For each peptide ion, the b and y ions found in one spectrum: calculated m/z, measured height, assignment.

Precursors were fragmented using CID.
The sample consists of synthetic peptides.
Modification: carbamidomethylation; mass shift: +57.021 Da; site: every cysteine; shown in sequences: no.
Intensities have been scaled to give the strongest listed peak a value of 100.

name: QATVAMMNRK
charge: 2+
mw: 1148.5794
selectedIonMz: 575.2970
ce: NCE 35
peakList:
  400.219: 14  # b4
  417.257: 14  # y3
  475.749: 57  # y8++
  502.244: 43  # b9++
  511.268: 29  # y9++
  548.297: 57  # y4
  679.338: 57  # y5
  750.375: 100  # y6
  849.443: 29  # y7
  950.491: 57  # y8

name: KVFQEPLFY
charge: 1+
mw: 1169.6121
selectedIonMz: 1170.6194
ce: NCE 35
peakList:
  375.239: 2  # b3
  503.298: 3  # b4
  539.286: 16  # y4
  632.340: 37  # b5
  668.329: 4  # y5
  729.393: 3  # b6
  796.388: 2  # y6
  842.477: 20  # b7
  943.456: 5  # y7
  989.545: 100  # b8
  1042.524: 2  # y8

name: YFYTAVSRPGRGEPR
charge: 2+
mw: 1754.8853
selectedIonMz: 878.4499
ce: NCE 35
peakList:
  272.172: 41  # y2
  458.236: 18  # y4
  649.836: 12  # b11++
  678.346: 6  # b12++
  742.868: 100  # b13++
  745.356: 6  # b6
  768.411: 35  # y7
  791.394: 47  # b14++
  988.489: 47  # b8
  1142.563: 12  # b10
  1298.664: 12  # b11
  1355.686: 35  # b12
  1484.728: 71  # b13

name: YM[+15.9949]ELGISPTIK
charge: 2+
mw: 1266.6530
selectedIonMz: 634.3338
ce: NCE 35
peakList:
  260.197: 1  # y2
  311.106: 30  # b2
  440.149: 29  # b3
  458.297: 26  # y4
  545.329: 71  # y5
  553.233: 51  # b4
  610.254: 8  # b5
  658.413: 16  # y6
  715.435: 100  # y7
  723.338: 35  # b6
  810.370: 12  # b7
  828.519: 37  # y8
  957.562: 84  # y9
  1008.471: 2  # b9
  1104.597: 2  # y10
  1121.555: 6  # b10

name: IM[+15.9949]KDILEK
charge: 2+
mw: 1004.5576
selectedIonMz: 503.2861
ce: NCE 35
peakList:
  147.113: 4  # y1
  261.127: 18  # b2
  276.155: 13  # y2
  373.226: 8  # y6++
  389.239: 14  # y3
  430.233: 2  # b7++
  446.744: 94  # y7++
  617.350: 37  # y5
  730.417: 9  # b6
  745.445: 100  # y6
  859.459: 14  # b7
  892.481: 8  # y7

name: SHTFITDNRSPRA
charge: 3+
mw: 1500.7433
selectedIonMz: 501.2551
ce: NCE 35
peakList:
  225.098: 17  # b2
  246.156: 1  # y2
  326.146: 3  # b3
  343.209: 2  # y3
  350.696: 100  # y6++
  401.690: 2  # b7++
  408.210: 1  # y7++
  430.241: 3  # y4
  458.733: 4  # y8++
  473.214: 3  # b4
  515.275: 3  # y9++
  586.298: 2  # b5
  588.810: 34  # y10++
  628.805: 1  # b11++
  639.333: 41  # y11++
  802.373: 10  # b7

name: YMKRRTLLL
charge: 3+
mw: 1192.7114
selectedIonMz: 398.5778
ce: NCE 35
peakList:
  132.102: 9  # y1
  245.186: 1  # y2
  368.208: 1  # b5++
  450.311: 21  # y7++
  475.274: 9  # b7++
  515.831: 17  # y8++
  531.816: 100  # b8++

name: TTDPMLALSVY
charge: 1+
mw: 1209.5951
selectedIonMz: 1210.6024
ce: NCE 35
peakList:
  659.307: 7  # b6
  665.387: 2  # y6
  730.344: 13  # b7
  843.428: 41  # b8
  893.480: 7  # y8
  930.460: 25  # b9
  1029.529: 100  # b10

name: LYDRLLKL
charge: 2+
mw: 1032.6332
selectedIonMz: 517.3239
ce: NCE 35
peakList:
  260.197: 17  # y2
  277.155: 7  # b2
  321.737: 3  # y5++
  373.281: 7  # y3
  379.250: 4  # y6++
  387.729: 3  # b6++
  392.182: 7  # b3
  451.777: 30  # b7++
  460.782: 83  # y7++
  486.365: 7  # y4
  548.283: 3  # b4
  642.466: 10  # y5
  661.367: 10  # b5
  757.493: 21  # y6
  774.451: 100  # b6
  902.546: 9  # b7
  920.556: 5  # y7

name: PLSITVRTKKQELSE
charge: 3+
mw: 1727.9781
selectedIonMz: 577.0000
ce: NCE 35
peakList:
  211.144: 6  # b2
  235.092: 3  # y2
  298.176: 2  # b3
  498.814: 8  # b9++
  512.308: 3  # b5
  559.812: 2  # y9++
  562.861: 5  # b10++
  605.278: 2  # y5
  609.346: 3  # y10++
  611.376: 2  # b6
  626.890: 2  # b11++
  659.870: 10  # y11++
  691.412: 4  # b12++
  716.412: 16  # y12++
  733.373: 4  # y6
  747.954: 12  # b13++
  759.928: 100  # y13++
  791.470: 13  # b14++
  816.470: 41  # y14++

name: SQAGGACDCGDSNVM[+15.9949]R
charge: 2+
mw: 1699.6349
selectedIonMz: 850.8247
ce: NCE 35
peakList:
  287.135: 5  # b3
  322.154: 9  # y2
  344.156: 2  # b4
  401.178: 3  # b5
  421.223: 5  # y3
  472.215: 3  # b6
  535.266: 14  # y4
  622.298: 31  # y5
  632.246: 5  # b7
  650.739: 1  # y11++
  679.250: 6  # y12++
  707.761: 25  # y13++
  737.325: 8  # y6
  743.279: 100  # y14++
  747.273: 16  # b8
  794.346: 20  # y7
  807.309: 2  # y15++
  907.303: 3  # b9
  954.377: 38  # y8
  964.325: 3  # b10
  1069.404: 30  # y9
  1079.352: 23  # b11
  1166.384: 4  # b12
  1229.434: 49  # y10
  1280.427: 6  # b13
  1300.471: 10  # y11
  1357.493: 16  # y12
  1379.495: 11  # b14
  1414.514: 36  # y13
  1485.552: 17  # y14
  1526.530: 6  # b15

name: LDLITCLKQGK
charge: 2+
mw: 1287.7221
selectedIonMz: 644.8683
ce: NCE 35
peakList:
  204.134: 4  # y2
  229.118: 7  # b2
  332.193: 10  # y3
  342.202: 23  # b3
  367.205: 1  # y6++
  417.729: 6  # y7++
  455.286: 4  # b4
  460.288: 12  # y4
  474.271: 10  # y8++
  479.276: 1  # b8++
  530.813: 99  # y9++
  543.305: 1  # b9++
  556.334: 4  # b5
  571.816: 2  # b10++
  573.372: 11  # y5
  588.326: 19  # y10++
  716.365: 7  # b6
  733.403: 30  # y6
  829.449: 7  # b7
  834.450: 100  # y7
  947.534: 21  # y8
  957.544: 5  # b8
  1060.618: 5  # y9
  1085.602: 12  # b9
  1142.624: 4  # b10
  1175.645: 1  # y10

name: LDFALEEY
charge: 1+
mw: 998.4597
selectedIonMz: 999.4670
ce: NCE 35
peakList:
  376.187: 2  # b3
  447.224: 10  # b4
  553.250: 5  # y4
  560.308: 22  # b5
  624.288: 2  # y5
  689.350: 48  # b6
  771.356: 9  # y6
  818.393: 100  # b7